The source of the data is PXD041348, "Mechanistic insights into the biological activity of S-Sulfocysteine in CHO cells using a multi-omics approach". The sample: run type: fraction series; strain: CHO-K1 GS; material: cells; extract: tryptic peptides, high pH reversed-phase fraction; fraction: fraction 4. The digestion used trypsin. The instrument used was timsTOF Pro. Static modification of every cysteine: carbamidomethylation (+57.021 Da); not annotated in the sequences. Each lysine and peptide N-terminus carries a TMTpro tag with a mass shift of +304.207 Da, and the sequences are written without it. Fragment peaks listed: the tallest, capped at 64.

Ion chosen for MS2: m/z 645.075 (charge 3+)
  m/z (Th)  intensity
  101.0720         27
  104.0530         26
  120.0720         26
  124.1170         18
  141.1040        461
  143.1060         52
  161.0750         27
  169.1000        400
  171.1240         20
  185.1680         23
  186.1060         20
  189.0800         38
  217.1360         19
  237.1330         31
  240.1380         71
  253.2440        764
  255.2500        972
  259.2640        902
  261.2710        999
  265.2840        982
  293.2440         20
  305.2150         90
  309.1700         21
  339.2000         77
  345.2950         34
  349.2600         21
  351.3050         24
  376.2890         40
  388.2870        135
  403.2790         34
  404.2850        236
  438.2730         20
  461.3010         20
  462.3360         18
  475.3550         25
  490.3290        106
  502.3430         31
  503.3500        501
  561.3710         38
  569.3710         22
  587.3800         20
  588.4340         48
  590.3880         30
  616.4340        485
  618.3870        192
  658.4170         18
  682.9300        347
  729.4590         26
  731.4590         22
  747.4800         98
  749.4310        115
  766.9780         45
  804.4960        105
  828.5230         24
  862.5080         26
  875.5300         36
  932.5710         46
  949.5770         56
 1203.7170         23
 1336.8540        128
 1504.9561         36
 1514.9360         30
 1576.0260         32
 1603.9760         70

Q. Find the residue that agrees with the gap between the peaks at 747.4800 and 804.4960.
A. The residue matching the gap of 57.0160 is glycine (G), residue mass 57.0215.

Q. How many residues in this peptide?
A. 14 residues long.

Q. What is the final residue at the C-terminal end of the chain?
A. Leucine or isoleucine [L/I].

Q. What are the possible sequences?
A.
1. VVIMGAGKPAAVVL - confident, 99%

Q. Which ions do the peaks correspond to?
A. 104.05 is imm(M) | 305.22 is tag ion | 339.20 is internal-PAAV | 376.29 is a1+ | 404.29 is b1+ | 438.27 is internal-PAAVV | 475.36 is a2+ | 503.35 is b2+ | 561.37 is internal-AGK | 569.37 is y6+ | 587.38 is internal-GKP | 588.43 is a3+ | 616.43 is b3+ | 618.39 is internal-GAGK | 658.42 is internal-AGKP | 682.93 is b8++ | 729.46 is b4-H2O+ | 731.46 is b9++ | 747.48 is b4+ | 766.98 is b10++ | 804.50 is b5+ | 875.53 is b6+ | 932.57 is b7+ | 1514.94 is b10-H2O+ | 1603.98 is b11+

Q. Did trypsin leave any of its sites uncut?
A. No, none.

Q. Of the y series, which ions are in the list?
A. y6.

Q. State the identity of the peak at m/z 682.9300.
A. The signal at m/z 682.9300 is annotated b8++: the first 8 residues (VVIMGAGK), charge 2+.

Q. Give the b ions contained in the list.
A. b1, b2, b3, b4, b5, b6, b7, b8, b9, b10 and b11.